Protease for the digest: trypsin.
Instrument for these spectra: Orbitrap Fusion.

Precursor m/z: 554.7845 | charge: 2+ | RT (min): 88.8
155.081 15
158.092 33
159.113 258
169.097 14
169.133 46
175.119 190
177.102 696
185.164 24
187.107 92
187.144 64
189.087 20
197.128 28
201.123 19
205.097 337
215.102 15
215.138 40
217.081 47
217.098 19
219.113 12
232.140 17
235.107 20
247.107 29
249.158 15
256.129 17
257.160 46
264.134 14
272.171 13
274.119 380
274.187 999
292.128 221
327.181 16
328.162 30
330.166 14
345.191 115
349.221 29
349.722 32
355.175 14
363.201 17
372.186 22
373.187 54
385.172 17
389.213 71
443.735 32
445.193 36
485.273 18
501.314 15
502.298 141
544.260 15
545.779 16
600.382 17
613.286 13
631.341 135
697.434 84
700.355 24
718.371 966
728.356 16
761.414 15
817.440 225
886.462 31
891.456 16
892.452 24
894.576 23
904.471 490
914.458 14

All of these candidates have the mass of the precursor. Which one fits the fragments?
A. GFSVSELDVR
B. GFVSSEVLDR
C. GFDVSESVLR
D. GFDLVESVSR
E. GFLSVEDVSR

A fits best. Compare the matched b and y ions: 10 for A, 6 for B, 3 for C, 3 for D and 3 for E.

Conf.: 0.99
Peak annotations:
mz,ion
274.19,y2
718.37,y6
177.10,a2
904.47,y8
274.12,b3-H2O
205.10,b2
159.11,SV-CO internal
817.44,y7
292.13,b3
175.12,y1
502.30,y4
631.34,y5
187.11,SV internal
389.21,y3
373.19,b4-H2O
217.08,SE internal
257.16,y2-NH3
445.19,SELD internal
158.09,y1-NH3
443.74,y8-H2O 2+
886.46,y8-H2O
700.36,y6-H2O
372.19,y3-NH3
235.11,FS internal
189.09,SE-CO internal
217.10,FS-H2O internal
485.27,y4-NH3
545.78,p-H2O 2+
215.10,DV internal
330.17,SEL internal
169.10,SV-H2O internal
264.13,a3